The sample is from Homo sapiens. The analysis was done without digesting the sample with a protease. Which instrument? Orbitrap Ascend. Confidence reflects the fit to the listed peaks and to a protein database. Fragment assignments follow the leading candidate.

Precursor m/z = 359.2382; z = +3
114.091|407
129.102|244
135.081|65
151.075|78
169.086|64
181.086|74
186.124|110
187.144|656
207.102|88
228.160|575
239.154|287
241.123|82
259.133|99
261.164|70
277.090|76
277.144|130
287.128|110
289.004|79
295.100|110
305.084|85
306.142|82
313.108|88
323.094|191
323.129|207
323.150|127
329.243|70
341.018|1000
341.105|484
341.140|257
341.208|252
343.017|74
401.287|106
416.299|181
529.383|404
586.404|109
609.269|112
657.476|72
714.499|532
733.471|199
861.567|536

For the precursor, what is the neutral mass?
Result 1074.693 Da; calc: (m/z − 1.00728) × 3.

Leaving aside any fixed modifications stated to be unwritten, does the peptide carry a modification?
Modifications to report: none.

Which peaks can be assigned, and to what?
416.299 is y3 +IRK; 529.383 is y4 +I; 657.476 is y5 +K; 329.243 is y5(2+); 714.499 is y6 +G; 861.567 is y7 +F; 129.102 is y1-H2O; 187.144 is a2

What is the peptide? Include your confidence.
TIFGKIIRK
Est. probability: 99%

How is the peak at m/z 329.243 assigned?
The identity of the m/z 329.243 peak is y5(2+): the last 5 residues (KIIRK), charge 2+.

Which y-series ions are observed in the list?
y3, y4, y5, y6 and y7.